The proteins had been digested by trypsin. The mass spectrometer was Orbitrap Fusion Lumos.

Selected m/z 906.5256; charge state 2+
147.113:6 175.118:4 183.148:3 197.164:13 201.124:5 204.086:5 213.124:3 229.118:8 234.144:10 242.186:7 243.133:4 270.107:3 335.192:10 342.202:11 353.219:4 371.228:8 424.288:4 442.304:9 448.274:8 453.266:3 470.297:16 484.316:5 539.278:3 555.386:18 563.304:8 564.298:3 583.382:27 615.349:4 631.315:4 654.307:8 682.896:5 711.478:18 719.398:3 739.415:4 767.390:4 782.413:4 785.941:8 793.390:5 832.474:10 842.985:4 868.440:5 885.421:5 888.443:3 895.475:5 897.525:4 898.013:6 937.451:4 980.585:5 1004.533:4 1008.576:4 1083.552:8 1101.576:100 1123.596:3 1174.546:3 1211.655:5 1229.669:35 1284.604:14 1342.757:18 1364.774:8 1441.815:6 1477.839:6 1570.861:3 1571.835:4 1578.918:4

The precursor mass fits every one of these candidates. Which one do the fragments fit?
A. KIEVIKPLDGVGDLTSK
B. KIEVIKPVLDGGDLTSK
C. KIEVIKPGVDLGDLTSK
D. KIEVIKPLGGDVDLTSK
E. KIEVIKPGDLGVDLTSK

The answer is E. The b and y ion matches total 23 for A, 22 for B, 22 for C, 22 for D and 25 for E.

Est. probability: 99%
Labelled peaks: y11+ at 1101.576 | y12+ at 1229.669 | b5+ at 583.382 | b6+ at 711.478 | y13+ at 1342.757 | a5+ at 555.386 | b4+ at 470.297 | internal IEV at 342.202 | y8+ at 832.474 | y2+ at 234.144 | y3+ at 335.192 | a4+ at 442.304 | y11-H2O+ at 1083.552 | b3+ at 371.228 | y4+ at 448.274 | y15++ at 785.941 | y5+ at 563.304 | internal EV at 229.118 | b13+ at 1364.774 | b2+ at 242.186 | prec-NH3++ at 898.013 | b14+ at 1477.839 | y14+ at 1441.815 | y1+ at 147.113 | y12-H2O+ at 1211.655 | b13++ at 682.896 | b9+ at 980.585 | internal EV-CO at 201.124 | y10+ at 1004.533 | prec-H2O++ at 897.525 | internal IE at 243.133 | b3-H2O+ at 353.219 | y12++ at 615.349 | b15+ at 1578.918 | y15+ at 1570.861 | b4-NH3+ at 453.266 | y7+ at 719.398 | internal PGD at 270.107